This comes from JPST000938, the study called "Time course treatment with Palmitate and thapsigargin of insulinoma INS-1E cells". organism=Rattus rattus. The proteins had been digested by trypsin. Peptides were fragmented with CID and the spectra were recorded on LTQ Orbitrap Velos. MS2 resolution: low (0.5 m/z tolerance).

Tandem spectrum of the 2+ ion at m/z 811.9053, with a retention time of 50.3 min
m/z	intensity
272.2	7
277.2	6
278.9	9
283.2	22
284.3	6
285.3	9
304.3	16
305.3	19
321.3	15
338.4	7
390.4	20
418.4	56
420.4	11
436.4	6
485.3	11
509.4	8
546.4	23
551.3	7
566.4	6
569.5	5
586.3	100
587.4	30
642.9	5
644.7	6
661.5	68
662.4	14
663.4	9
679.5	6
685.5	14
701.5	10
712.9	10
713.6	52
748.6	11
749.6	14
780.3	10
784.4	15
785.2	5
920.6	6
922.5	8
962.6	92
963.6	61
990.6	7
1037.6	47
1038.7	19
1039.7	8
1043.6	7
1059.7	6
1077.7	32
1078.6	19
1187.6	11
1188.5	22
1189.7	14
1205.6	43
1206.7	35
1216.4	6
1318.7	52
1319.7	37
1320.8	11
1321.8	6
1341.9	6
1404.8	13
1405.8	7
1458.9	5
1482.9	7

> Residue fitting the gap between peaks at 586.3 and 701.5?
The two peaks differ by 115.2; this matches aspartate (D), residue mass 115.0.

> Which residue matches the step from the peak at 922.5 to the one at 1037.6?
That is a gap of 115.1, so it matches aspartate (D) (residue mass 115.0).

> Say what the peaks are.
338.4 y2+, 485.3 y3+, 586.3 y4+, 701.5 y5+, 962.6 y7+, 1077.7 y8+, 1205.6 y9+, 418.4 b1+, 546.4 b2+, 661.5 b3+, 922.5 b5+, 1037.6 b6+, 321.3 y2-NH3+, 569.5 y4-NH3+, 1187.6 y9-H2O+, 1188.5 y9-NH3+, 390.4 a1+, 587.4 y4+ isotope, 662.4 b3+ isotope, 963.6 y7+ isotope, 1038.7 b6+ isotope, 1078.6 y8+ isotope, 1189.7 y9-NH3+ isotope, 1206.7 y9+ isotope

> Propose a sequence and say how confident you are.
1) [iTRAQ8plex]-IQDFNDTFYR: 0.99

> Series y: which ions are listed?
y2, y3, y4, y5, y7, y8 and y9.

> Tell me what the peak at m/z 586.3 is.
At m/z 586.3: y4+, corresponding to the last 4 residues (TFYR), charge 1+.